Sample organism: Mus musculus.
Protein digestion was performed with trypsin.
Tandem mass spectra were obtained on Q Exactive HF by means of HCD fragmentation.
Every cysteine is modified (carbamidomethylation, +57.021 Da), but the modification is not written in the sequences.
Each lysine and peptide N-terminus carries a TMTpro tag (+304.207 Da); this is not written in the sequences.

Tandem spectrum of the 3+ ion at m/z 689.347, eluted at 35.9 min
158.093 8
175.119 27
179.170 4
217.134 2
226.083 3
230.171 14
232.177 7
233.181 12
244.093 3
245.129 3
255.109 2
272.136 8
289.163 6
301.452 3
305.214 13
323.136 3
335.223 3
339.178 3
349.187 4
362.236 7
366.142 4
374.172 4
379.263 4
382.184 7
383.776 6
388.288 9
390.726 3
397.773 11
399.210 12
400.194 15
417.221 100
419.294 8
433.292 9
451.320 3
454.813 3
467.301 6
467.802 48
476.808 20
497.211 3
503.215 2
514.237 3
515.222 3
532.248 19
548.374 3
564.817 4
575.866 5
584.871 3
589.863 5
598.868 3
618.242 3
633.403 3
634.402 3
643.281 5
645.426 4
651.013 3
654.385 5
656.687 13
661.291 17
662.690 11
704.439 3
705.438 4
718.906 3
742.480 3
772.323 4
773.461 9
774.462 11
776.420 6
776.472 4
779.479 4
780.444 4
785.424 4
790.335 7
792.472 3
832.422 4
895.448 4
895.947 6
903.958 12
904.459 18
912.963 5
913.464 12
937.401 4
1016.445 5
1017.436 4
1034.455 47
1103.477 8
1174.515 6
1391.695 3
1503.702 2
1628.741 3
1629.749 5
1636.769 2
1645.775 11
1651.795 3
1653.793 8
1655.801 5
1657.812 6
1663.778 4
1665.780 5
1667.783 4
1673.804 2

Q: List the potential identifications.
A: GKAS[Phospho]PFEEDQNR
Confidence: 99%
Could also be: none

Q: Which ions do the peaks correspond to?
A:
158.09,y1-17
175.12,y1
217.13,internal PF-28
244.09,internal DQ
245.13,internal PF
272.14,y2-17
289.16,y2
305.21,tag ion
362.24,b1
374.17,internal PFE
397.77,b2(2+)
399.21,y3-18
400.19,y3-17
417.22,y3
433.29,b3(2+)
467.80,b4-98(2+)
503.22,internal PFEE
514.24,y4-18
515.22,y4-17
532.25,y4
589.86,b6-98(2+)
618.24,internal PFEED
643.28,y5-18
654.39,b7-98(2+)
656.69,p-98(3+)
661.29,y5
718.91,b8-98(2+)
772.32,y6-18
776.42,b9-98(2+)
790.34,y6
937.40,y7
1016.45,y8-18
1017.44,y8-17
1034.46,y8
1103.48,y9-98
1174.52,y10-98

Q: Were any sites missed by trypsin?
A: Cleavage did not occur after K2; the total is 1.

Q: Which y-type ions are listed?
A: y1, y2, y3, y4, y5, y6, y7 and y8.

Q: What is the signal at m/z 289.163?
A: m/z 289.163: y2, the last 2 residues (NR), charge 1+.